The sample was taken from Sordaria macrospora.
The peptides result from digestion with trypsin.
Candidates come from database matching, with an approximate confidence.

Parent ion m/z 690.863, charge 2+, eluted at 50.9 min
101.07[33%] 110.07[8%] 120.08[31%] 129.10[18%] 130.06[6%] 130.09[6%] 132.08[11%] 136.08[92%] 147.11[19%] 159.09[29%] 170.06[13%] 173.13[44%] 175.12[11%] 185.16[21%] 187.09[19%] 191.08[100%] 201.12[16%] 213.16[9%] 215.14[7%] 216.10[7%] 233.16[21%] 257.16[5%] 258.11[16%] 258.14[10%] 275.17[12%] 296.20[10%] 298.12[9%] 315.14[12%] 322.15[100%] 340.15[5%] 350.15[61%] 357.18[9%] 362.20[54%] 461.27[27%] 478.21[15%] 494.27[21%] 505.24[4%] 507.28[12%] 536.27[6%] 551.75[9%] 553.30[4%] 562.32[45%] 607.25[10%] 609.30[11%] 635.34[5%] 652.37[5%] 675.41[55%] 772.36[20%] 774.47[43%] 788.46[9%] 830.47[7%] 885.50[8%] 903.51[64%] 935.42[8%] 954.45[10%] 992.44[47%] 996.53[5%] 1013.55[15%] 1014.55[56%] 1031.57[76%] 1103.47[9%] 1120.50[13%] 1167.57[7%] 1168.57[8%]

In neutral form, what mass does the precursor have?
That works out to 1379.711 Da: (m/z − 1.00728) × 2.

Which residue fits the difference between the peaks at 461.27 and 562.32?
The residue mass of threonine (T) is 101.05, which matches the gap of 101.05.

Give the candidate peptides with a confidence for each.
YWQEVLTVSQK
Match probability: 99%

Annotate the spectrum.
- 147.11: y1
- 275.17: y2
- 362.20: y3
- 461.27: y4
- 562.32: y5
- 675.41: y6
- 774.47: y7
- 903.51: y8
- 1031.57: y9
- 350.15: b2
- 478.21: b3
- 607.25: b4
- 129.10: y1-H2O
- 130.09: y1-NH3
- 257.16: y2-H2O
- 258.14: y2-NH3
- 885.50: y8-H2O
- 1013.55: y9-H2O
- 1014.55: y9-NH3
- 507.28: y9-H2O++
- 322.15: a2
- 173.13: int TV-CO
- 185.16: int VL-CO
- 201.12: int TV
- 213.16: int VL
- 215.14: int LT
- 216.10: int SQ
- 258.11: int QE
- 315.14: int WQ
- 357.18: int QEV
- 101.07: imm Q
- 136.08: imm Y
- 159.09: imm W
Another precursor seems to contribute: LFQGYYDGYVR, charge 2, m/z 690.83; its peaks: y1 175.12, y4 494.27, y5 609.30, b6 772.36, y7 935.42, y8 992.44